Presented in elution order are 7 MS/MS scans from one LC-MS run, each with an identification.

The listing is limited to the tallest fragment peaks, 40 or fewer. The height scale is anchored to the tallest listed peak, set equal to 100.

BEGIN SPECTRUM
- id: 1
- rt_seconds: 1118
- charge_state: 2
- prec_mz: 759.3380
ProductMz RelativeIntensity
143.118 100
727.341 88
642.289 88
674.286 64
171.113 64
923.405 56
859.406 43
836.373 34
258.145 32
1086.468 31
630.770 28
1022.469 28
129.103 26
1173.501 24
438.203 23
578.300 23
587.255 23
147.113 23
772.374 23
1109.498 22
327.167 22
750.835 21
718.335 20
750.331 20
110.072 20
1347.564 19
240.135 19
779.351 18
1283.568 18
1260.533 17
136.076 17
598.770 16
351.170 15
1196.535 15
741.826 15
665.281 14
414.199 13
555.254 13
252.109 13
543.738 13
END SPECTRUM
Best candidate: GLSSSYSGHGFSGM[+15.9949]K (99%)
Cleavages seen: 11 of 14
Labelled peaks: {"a2": 143.118, "p-CH4SO^2": 727.341, "y6": 642.289, "y13^2": 674.286, "b2": 171.113, "y9": 923.405, "y9-CH4SO": 859.406, "y8": 836.373, "b3": 258.145, "y10": 1086.468, "y12^2": 630.770, "y10-CH4SO": 1022.469, "y1-H2O": 129.103, "y11": 1173.501, "y4": 438.203, "y6-CH4SO": 578.300, "y11^2": 587.255, "y1": 147.113, "y8-CH4SO": 772.374, "y11-CH4SO": 1109.498, "b4-H2O": 327.167, "p-H2O^2 isotope": 750.835, "p-H2O^2": 750.331, "imm(H)": 110.072, "y13": 1347.564, "b3-H2O": 240.135, "y7": 779.351, "y13-CH4SO": 1283.568, "y12": 1260.533, "imm(Y)": 136.076, "y12-CH4SO^2": 598.770, "y3": 351.170, "y12-CH4SO": 1196.535, "y13-H2O^2": 665.281, "b5-H2O": 414.199, "y11-CH4SO^2": 555.254, "int. GHG": 252.109, "y10^2": 543.738}

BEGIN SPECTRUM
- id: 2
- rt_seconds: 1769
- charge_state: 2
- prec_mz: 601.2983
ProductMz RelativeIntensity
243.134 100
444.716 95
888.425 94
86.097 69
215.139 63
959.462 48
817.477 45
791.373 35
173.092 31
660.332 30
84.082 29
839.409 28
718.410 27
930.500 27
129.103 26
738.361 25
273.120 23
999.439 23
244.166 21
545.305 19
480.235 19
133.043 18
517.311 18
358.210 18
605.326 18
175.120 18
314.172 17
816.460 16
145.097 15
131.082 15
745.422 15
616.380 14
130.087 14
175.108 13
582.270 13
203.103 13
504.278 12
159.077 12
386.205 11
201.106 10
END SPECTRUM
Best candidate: LEAPMDEQLR (99%)
Cleavages seen: 6 of 9
Labelled peaks: {"b2": 243.134, "y7^2": 444.716, "y7": 888.425, "imm(L/I)": 86.097, "a2": 215.139, "y8": 959.462, "y6": 791.373, "y5": 660.332, "y4": 545.305, "y8^2": 480.235, "y1": 175.120, "b3": 314.172}
Apparently also in the isolation window: TTC[+57.0215]TGVEMFR [z=2] - b2 203.103, y4 582.270, y6 738.361, y7 839.409, y8 999.439

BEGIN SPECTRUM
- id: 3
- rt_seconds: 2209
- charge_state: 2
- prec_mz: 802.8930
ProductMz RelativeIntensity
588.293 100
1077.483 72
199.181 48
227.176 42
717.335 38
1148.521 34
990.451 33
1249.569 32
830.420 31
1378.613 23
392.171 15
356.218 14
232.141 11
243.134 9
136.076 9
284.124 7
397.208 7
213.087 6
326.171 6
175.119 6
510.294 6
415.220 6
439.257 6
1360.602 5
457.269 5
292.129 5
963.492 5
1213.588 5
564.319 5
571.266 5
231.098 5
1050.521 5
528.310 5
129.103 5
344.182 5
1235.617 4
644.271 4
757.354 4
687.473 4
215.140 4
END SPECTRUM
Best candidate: LLETASC[+57.0215]LEPVC[+57.0215]GR (99%)
Cleavages seen: 11 of 13
Labelled peaks: {"y5": 588.293, "y9": 1077.483, "a2": 199.181, "b2": 227.176, "y6": 717.335, "y10": 1148.521, "y8": 990.451, "y11": 1249.569, "y7": 830.420, "y12": 1378.613, "y3": 392.171, "b3": 356.218, "y2": 232.141, "int. LE": 243.134, "int. ET-H2O": 213.087, "int. EPV": 326.171, "y1": 175.119, "b5-H2O": 510.294, "int. LETA": 415.220, "b4-H2O": 439.257, "y12-H2O": 1360.602, "b4": 457.269, "y5-NH3": 571.266, "int. ET": 231.098, "int. LET": 344.182, "b7-H2O": 757.354, "int. LE-CO": 215.140}

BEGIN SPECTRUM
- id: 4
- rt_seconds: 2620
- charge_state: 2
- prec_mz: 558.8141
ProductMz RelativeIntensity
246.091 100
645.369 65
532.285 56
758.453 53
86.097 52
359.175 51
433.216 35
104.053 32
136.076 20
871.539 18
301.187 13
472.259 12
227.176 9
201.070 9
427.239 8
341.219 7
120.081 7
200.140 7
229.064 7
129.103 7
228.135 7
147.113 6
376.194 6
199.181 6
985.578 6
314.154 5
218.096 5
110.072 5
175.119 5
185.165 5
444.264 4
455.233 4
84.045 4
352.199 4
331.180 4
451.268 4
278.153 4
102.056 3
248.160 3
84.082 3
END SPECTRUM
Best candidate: MNILIVGSGGR (99%)
Cleavages seen: 8 of 10
Labelled peaks: {"b2": 246.091, "y7": 645.369, "y6": 532.285, "y8": 758.453, "imm(L/I)": 86.097, "b3": 359.175, "y5": 433.216, "imm(M)": 104.053, "y9": 871.539, "b4": 472.259, "int. IL": 227.176, "int. NIL": 341.219, "int. NI-CO": 200.140, "b2-NH3": 229.064, "int. NI": 228.135, "y4": 376.194, "int. IL-CO": 199.181, "y10": 985.578, "a2": 218.096, "y1": 175.119, "a4": 444.264, "b4-NH3": 455.233, "a3": 331.180}

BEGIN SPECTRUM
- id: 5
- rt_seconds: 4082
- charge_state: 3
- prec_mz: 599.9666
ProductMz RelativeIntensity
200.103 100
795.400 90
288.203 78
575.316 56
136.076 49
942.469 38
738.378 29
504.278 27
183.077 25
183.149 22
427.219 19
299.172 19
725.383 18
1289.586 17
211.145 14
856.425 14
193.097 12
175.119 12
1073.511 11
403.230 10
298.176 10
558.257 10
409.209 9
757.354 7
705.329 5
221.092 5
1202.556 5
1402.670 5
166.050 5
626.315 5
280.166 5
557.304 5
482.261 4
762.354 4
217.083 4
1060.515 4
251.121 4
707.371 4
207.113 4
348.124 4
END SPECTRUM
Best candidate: AQVPLSEMFGYATDLR (99%)
Cleavages seen: 14 of 15
Labelled peaks: {"b2": 200.103, "y7": 795.400, "y2": 288.203, "y5": 575.316, "imm(Y)": 136.076, "y8": 942.469, "y6": 738.378, "y4": 504.278, "b2-NH3": 183.077, "int. PL-CO": 183.149, "int. PLSE": 427.219, "b3": 299.172, "b7": 725.383, "y11": 1289.586, "int. PL": 211.145, "b8": 856.425, "int. GY-CO": 193.097, "y1": 175.119, "y9": 1073.511, "y3": 403.230, "int. PLS": 298.176, "int. PLSEM": 558.257, "int. PLSEMF": 705.329, "int. GY": 221.092, "y10": 1202.556, "y12": 1402.670, "int. PLS-H2O": 280.166, "y5-H2O": 557.304, "int. SE": 217.083, "b10": 1060.515, "b7-H2O": 707.371, "int. SEM": 348.124}

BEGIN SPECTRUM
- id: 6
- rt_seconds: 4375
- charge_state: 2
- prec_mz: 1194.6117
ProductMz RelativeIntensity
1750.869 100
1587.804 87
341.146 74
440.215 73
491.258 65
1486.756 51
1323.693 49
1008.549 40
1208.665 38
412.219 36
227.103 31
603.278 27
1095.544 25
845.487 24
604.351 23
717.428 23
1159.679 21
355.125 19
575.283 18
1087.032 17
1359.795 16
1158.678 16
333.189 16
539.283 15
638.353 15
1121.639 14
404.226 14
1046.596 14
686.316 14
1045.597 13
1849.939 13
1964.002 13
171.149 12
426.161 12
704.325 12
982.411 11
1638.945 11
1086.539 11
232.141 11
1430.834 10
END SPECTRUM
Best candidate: VVPENVYTYDSLYQLISATGR (99%)
Cleavages seen: 15 of 20
Labelled peaks: {"y15": 1750.869, "y14": 1587.804, "int. PEN": 341.146, "int. VPEN": 440.215, "y5": 491.258, "y13": 1486.756, "y12": 1323.693, "y9": 1008.549, "y11": 1208.665, "int. PE": 227.103, "int. PENVY": 603.278, "y19^2": 1095.544, "y8": 845.487, "y7": 717.428, "y19-NH3^2": 1087.032, "y3": 333.189, "b5": 539.283, "b6": 638.353, "y10": 1121.639, "y4": 404.226, "y16": 1849.939, "a2": 171.149, "int. PENVYT": 704.325, "y19-H2O^2": 1086.539, "y2": 232.141}

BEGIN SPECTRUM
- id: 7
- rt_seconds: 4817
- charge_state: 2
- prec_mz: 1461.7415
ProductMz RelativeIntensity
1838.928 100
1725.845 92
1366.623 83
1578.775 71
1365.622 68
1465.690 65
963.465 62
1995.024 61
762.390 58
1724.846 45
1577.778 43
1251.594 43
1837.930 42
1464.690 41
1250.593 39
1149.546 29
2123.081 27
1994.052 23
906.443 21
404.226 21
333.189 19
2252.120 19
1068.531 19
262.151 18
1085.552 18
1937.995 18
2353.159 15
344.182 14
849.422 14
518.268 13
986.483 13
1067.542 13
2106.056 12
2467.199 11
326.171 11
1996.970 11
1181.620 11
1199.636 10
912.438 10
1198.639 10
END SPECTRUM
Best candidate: LETLNTEQGVLFLVDTWGGSPFNAASR (99%)
Cleavages seen: 17 of 26
Labelled peaks: {"y16 isotope": 1725.845, "y13 isotope": 1366.623, "y15 isotope": 1578.775, "y13": 1365.622, "y14 isotope": 1465.690, "y10": 963.465, "y7": 762.390, "y16": 1724.846, "y15": 1577.778, "y12 isotope": 1251.594, "y17": 1837.930, "y14": 1464.690, "y12": 1250.593, "y11": 1149.546, "y9": 906.443, "y4": 404.226, "y3": 333.189, "b10-NH3": 1068.531, "y2": 262.151, "b10": 1085.552, "b3": 344.182, "y8": 849.422, "y5": 518.268, "b9": 986.483, "b10-H2O": 1067.542, "b3-H2O": 326.171, "b11 isotope": 1199.636, "b8-NH3": 912.438, "b11": 1198.639}

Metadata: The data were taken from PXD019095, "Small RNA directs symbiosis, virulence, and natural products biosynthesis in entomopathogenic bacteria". The specimen is from Photorhabdus laumondii. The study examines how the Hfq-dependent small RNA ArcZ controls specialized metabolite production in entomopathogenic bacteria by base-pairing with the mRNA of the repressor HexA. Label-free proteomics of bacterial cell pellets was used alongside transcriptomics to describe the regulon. Cell pellets lysed in deoxycholate buffer, reduced with TCEP, alkylated with chloroacetamide, trypsin digested, desalted on C18 spin columns; nanoLC C18 30 min gradient on Q Exactive Plus, label-free quantification. Digestion: trypsin.